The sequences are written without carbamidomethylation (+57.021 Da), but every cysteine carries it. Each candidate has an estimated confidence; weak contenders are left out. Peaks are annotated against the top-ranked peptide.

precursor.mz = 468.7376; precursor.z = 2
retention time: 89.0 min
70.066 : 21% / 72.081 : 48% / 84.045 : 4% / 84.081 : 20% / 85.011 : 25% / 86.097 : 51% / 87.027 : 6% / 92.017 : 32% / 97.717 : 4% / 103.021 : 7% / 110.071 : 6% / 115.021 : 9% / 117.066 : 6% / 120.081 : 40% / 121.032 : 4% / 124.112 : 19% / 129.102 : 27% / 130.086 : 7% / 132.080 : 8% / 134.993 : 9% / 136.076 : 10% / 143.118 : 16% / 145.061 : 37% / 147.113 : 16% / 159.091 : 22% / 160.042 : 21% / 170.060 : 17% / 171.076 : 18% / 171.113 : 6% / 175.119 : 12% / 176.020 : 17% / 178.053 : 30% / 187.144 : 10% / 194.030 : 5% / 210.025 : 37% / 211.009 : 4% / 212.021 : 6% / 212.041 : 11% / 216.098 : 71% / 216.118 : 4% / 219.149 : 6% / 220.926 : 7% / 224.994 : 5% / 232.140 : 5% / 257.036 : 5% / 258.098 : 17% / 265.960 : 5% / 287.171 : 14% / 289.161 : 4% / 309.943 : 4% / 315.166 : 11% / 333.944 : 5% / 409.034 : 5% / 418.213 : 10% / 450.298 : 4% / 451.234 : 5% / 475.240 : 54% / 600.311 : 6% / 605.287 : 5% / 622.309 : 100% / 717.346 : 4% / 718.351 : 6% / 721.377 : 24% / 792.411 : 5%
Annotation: y5+ = 622.309, b3+ = 216.098, y4+ = 475.240, imm V = 72.081, imm F = 120.081, b2+ = 145.061, y6+ = 721.377, imm W = 159.091, internal AV-CO = 143.118, a4+ = 287.171, y1+ = 175.119, b4+ = 315.166, a2+ = 117.066, internal AV = 171.113, y2+ = 232.140, y7+ = 792.411, y5-NH3+ = 605.287
Putative peptide: SGAVFGWGR
Posterior probability: 99%
Modifications: none
Chemical formula: C43H61N13O11
Share of listed intensity explained: 46%
Backbone bonds with an ion: 6 of 8
Protein match: HECT and RLD domain containing E3 ubiquitin ligase 4, isoform C (Herc4, E8NHA2)
Observed mass: 935.461 Da
Residues whose order the peaks leave open: S1-G2, G6-W7

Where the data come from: Sample: Drosophila melanogaster. The sample: material: whole adult flies; extract: anti-GFP immunoprecipitate. Protein cleavage by trypsin. Instrument: Q Exactive.